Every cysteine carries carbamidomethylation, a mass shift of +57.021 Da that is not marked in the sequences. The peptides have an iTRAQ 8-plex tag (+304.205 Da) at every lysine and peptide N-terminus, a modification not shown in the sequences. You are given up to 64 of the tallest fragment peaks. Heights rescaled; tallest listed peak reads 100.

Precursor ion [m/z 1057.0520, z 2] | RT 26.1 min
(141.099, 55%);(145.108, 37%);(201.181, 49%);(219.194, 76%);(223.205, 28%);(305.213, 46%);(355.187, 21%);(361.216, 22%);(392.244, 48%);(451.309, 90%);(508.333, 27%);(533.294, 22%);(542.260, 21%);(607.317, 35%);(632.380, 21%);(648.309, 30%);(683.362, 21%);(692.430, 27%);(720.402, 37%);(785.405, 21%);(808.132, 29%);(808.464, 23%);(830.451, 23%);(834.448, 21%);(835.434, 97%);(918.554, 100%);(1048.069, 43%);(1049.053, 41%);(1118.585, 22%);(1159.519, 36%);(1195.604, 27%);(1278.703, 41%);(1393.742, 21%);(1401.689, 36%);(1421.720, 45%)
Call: STNLDSWSPEQLK [confident, 99%]
Molecular formula: C79[13C]14H149N23[15N]2O30
Theoretical neutral mass: 2112.1313 Da
Explained intensity: 49%
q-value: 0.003
Fragment assignments:
y1	451.31
y5	918.55
y8	1278.70
y9	1393.74
b1	392.24
b3	607.32
b4	720.40
b5	835.43
b8	1195.60
b10	1421.72
a4	692.43
precursor-H2O++	1048.07
intact tag	305.21

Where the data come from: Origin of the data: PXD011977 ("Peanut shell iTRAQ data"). The specimen is from Arachis hypogaea. The digest was prepared with trypsin. Instrument for these spectra: TripleTOF 5600.